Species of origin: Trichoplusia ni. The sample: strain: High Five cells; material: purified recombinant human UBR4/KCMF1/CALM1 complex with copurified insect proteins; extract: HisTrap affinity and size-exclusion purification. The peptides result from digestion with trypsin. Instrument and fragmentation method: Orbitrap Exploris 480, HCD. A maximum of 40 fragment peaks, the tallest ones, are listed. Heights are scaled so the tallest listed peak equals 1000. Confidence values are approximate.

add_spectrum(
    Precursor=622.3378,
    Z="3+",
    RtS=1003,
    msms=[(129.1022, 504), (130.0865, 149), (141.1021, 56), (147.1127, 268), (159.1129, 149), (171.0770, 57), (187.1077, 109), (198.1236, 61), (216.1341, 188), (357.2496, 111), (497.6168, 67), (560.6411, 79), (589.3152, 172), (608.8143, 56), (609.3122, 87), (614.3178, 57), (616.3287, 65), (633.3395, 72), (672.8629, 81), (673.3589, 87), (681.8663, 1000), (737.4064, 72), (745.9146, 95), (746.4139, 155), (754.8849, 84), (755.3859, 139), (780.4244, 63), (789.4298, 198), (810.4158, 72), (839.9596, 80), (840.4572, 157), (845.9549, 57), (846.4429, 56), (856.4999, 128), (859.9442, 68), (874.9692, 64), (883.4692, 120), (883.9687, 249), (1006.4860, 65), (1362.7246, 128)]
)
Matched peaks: 129.1022: y1-H2O | 130.0865: y1-NH3 | 147.1127: y1 | 159.1129: a2 | 187.1077: b2 | 198.1236: int(SK-H2O) | 216.1341: int(SK) | 357.2496: y3 | 589.3152: y17 3+ | 616.3287: precursor-H2O 3+ | 633.3395: y12 2+ | 672.8629: y13-H2O 2+ | 673.3589: y13-NH3 2+ | 681.8663: y13 2+ | 737.4064: y14-NH3 2+ | 745.9146: y14 2+ | 746.4139: y14 2+ 13C | 754.8849: b15 2+ | 755.3859: b15 2+ 13C | 780.4244: y15-H2O 2+ | 789.4298: y15 2+ | 839.9596: y16 2+ | 840.4572: y16 2+ 13C | 856.4999: y8 | 859.9442: b17 2+ | 883.4692: y17 2+ | 883.9687: y17 2+ 13C | 1362.7246: y13
Proposed peptides:
1. VSTSKPSQGHGQRSAPLK (0.99)
Elemental formula: C78H133N27O26
Calculated monoisotopic mass: 1863.9915 Da
Error: +0.0 ppm
Explained intensity: 86%
Bond coverage: 9 of 17
Measured neutral mass: 1863.992 Da